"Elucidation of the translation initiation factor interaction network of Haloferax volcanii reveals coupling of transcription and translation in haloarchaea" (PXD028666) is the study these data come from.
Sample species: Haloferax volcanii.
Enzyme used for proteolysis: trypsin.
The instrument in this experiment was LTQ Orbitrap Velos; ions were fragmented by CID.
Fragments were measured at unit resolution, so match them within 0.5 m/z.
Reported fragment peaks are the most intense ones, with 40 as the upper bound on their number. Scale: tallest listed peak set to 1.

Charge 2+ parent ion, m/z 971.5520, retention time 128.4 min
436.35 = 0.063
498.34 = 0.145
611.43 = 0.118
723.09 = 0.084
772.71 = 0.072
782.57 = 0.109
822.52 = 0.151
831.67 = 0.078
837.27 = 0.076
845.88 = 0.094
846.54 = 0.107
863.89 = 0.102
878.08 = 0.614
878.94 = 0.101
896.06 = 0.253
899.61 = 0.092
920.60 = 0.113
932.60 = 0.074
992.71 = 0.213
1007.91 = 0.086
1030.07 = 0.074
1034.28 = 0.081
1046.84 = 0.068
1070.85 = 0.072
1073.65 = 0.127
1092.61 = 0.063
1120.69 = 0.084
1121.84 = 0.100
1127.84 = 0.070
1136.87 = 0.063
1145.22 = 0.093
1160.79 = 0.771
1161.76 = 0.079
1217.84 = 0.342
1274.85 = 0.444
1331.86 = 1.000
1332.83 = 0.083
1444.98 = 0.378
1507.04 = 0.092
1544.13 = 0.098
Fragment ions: 436.35 (y4), 822.52 (y8), 992.71 (y10 +GL), 1160.79 (y12 +PA), 1217.84 (y13 +G), 1274.85 (y14 +G), 1331.86 (y15 +G), 1444.98 (y16 +I), 723.09 (y16²⁺), 1544.13 (y17 +V), 772.71 (y17²⁺), 498.34 (b5), 611.43 (b6 +I), 782.57 (b9 +GGG), 1007.91 (b12 +PAG), 1120.69 (b13 +L), 1507.04 (b17), 1046.84 (y11-NH3), 932.60 (b11-H2O), 1161.76 (y12+i), 1332.83 (y15+i)
Matches:
1. ADVIVIGGGPAGLTTALFAAK 99%
Modifications: none
Chemical formula: C89H148N22O26
Precursor error: -2.1 ppm
Matched intensity: 66%
Bonds covered: 10 of 20
Neutral mass: 1941.089 Da